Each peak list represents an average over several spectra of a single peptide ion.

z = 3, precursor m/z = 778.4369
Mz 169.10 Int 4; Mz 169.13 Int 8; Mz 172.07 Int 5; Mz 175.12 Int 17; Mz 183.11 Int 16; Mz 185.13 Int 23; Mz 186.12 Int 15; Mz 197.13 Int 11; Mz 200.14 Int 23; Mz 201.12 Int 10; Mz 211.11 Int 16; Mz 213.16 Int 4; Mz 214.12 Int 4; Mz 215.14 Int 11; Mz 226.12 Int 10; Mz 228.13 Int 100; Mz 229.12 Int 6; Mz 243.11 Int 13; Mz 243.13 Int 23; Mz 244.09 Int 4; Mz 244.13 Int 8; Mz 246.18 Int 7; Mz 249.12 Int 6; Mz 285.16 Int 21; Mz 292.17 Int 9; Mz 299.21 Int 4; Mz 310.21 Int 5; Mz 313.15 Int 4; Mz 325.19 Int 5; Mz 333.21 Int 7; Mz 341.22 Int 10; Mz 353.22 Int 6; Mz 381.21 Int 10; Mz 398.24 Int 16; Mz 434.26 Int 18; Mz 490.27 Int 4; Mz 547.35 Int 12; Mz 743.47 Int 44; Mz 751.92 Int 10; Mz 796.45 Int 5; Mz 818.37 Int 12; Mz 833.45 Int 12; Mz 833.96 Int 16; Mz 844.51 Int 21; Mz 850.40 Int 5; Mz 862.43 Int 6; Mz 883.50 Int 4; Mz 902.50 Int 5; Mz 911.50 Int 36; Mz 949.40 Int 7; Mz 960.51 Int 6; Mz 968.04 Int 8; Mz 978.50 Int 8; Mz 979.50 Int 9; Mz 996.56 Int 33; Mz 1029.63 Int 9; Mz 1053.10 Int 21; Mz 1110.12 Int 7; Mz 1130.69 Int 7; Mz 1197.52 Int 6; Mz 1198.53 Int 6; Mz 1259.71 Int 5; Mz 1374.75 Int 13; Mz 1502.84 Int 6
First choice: IN(+0.98)LGIGVYKDETGKTPVLTSVK (99%)
Modified residues: deamidation on N2; Elemental formula: C105H177N25O34; Explained intensity: 56%; From protein: Aspartate aminotransferase (aspC, P00509); Location: 29-50; Organism: Escherichia coli; Order not fixed by the main ion series: I1-N2, G6-V7, G13-K14, P16-V17, V21-K22
What each peak is:
y2 +VK 246.18
y3 +S 333.21
y4 +T 434.26
y5 +L 547.35
y7 +PV 743.47
y8 +T 844.51
y10 +GK 1029.63
y11 +T 1130.69
y12 +E 1259.71
y13 +D 1374.75
y14 +K 1502.84
y14 2+ 751.92
y15 2+ +Y 833.45
y17 2+ +GV 911.50
y18 2+ +I 968.04
y19 2+ +G 996.56
y20 2+ +L 1053.10
b2 +IN(+0.98) 229.12
y17-H2O 2+ 902.50
b2-H2O 211.11
b4-H2O 381.21
a2 201.12
int. GIG 228.13
int. PVL 310.21
int. LGIG 341.22
y15 2+ M+1 833.96

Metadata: In terms of species, the sample is from Escherichia coli. The method of fragmentation was HCD.